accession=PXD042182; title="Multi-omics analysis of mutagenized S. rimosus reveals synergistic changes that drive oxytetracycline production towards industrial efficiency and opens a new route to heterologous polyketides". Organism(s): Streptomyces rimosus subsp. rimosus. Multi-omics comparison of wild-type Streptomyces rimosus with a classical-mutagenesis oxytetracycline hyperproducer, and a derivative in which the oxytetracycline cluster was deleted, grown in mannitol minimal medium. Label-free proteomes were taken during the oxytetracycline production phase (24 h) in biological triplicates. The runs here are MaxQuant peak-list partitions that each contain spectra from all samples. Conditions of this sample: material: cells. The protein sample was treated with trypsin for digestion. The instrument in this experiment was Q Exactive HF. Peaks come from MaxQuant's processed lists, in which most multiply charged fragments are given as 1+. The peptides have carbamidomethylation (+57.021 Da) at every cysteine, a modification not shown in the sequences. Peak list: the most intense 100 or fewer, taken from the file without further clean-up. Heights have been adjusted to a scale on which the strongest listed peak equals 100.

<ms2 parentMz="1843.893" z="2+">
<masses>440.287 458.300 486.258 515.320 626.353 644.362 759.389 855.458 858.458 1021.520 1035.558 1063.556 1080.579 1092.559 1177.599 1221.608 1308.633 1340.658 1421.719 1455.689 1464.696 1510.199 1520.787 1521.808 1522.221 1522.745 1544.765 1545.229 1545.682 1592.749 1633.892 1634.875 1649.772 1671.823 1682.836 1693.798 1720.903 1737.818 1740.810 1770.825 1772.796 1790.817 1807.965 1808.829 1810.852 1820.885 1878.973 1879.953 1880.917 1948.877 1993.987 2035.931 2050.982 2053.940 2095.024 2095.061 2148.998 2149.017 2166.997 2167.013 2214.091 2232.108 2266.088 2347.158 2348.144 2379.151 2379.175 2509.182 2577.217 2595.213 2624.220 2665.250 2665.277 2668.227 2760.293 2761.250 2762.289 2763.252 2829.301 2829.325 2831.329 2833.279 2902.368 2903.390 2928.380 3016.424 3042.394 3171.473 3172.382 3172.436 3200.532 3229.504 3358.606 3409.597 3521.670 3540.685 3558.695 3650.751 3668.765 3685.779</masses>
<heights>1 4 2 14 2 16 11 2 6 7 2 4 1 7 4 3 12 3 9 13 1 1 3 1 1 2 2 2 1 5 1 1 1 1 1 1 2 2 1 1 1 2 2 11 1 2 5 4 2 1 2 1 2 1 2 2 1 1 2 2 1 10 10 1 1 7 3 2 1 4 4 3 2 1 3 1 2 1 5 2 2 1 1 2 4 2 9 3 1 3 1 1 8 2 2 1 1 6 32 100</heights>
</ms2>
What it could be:
* VLDSAIANAAHNYDHTDASSLVISEAYVDEGPTLK, 99%
Modified residues: none | Elemental formula: C160H248N42O58 | Matched intensity: 49% | Cleavages seen: 25 of 34 | Protein: Large ribosomal subunit protein uL22 (rplV, A0ABY3Z3J7) | Residues: 58-92 | Protein's organism: Streptomyces rimosus | Measured neutral mass: 3685.771 Da
Assigned peaks: [(458.300, "y4"), (515.320, "y5"), (644.362, "y6"), (759.389, "y7"), (858.458, "y8"), (1021.520, "y9"), (1092.559, "y10"), (1221.608, "y11"), (1308.633, "y12"), (1421.719, "y13"), (1520.787, "y14"), (1633.892, "y15"), (1720.903, "y16"), (1878.973, "y18"), (1993.987, "y19"), (2095.061, "y20"), (2232.108, "y21"), (2347.158, "y22"), (2624.220, "y24"), (2903.390, "y27"), (1737.818, "y33²⁺"), (486.258, "b5"), (855.458, "b9"), (1063.556, "b11"), (1177.599, "b12"), (1340.658, "b13"), (1455.689, "b14"), (1592.749, "b15"), (1693.798, "b16"), (1808.829, "b17"), (2053.940, "b20"), (2166.997, "b21"), (2266.088, "b22"), (2379.151, "b23"), (2595.213, "b25"), (2829.325, "b27"), (2928.380, "b28"), (1464.696, "b28²⁺"), (1522.221, "b29²⁺"), (3229.504, "b31"), (3540.685, "b34"), (1770.825, "b34²⁺"), (440.287, "y4-H2O"), (626.353, "y6-H2O"), (2214.091, "y21-H2O"), (1790.817, "b17-H2O"), (1948.877, "b19-H2O"), (2035.931, "b20-H2O"), (2148.998, "b21-H2O"), (2577.217, "b25-H2O"), (3409.597, "b33-H2O"), (1035.558, "a11"), (2348.144, "y22 iso1")]